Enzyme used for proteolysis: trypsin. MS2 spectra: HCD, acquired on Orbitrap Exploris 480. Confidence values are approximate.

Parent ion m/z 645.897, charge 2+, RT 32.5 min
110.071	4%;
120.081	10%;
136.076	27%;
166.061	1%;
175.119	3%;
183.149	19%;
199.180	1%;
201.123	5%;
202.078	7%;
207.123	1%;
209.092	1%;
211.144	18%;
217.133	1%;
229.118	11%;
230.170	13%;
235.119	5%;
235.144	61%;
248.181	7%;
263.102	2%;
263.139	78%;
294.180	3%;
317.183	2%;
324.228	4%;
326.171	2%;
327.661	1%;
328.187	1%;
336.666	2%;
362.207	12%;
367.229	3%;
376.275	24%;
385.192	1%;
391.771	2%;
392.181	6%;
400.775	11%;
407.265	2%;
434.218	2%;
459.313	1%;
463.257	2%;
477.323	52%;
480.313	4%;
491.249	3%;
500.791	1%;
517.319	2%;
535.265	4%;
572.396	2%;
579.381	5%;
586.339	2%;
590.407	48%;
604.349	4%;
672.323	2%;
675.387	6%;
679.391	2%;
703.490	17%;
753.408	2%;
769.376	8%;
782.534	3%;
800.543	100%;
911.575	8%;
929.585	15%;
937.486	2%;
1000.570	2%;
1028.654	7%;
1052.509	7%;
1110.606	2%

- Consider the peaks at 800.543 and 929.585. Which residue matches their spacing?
  The peaks are 129.042 apart, matching glutamate (E) with residue mass 129.043.

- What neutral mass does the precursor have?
  1289.779 Da, where the mass equals 2 times (m/z − 1.00728).

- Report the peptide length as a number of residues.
  9 residues.

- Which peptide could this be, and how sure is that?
    VYVEPLLTK(tmt)	99%

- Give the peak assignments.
  imm(Y) = 136.076, internal PL-CO = 183.149, internal VE-CO = 201.123, internal PL = 211.144, internal VE = 229.118, intact tag = 230.170, a2 = 235.144, b2 = 263.139, internal PLL = 324.228, internal VEP = 326.171, b3 = 362.207, y1 = 376.275, y5-H2O(2+) = 391.771, internal YVE = 392.181, y5(2+) = 400.775, y2-H2O = 459.313, a4 = 463.257, y2 = 477.323, b4 = 491.249, y3-H2O = 572.396, y3 = 590.407, y4 = 703.490, y5-H2O = 782.534, y5 = 800.543, y6-H2O = 911.575, y6 = 929.585, y7 = 1028.654

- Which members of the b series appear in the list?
  b2, b3 and b4.

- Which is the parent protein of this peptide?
  Large ribosomal subunit protein bL17 (rplQ, A0A0N0ZUD8, Chryseobacterium indologenes), residues 46 to 54 (other genes whose proteins hold it: 1).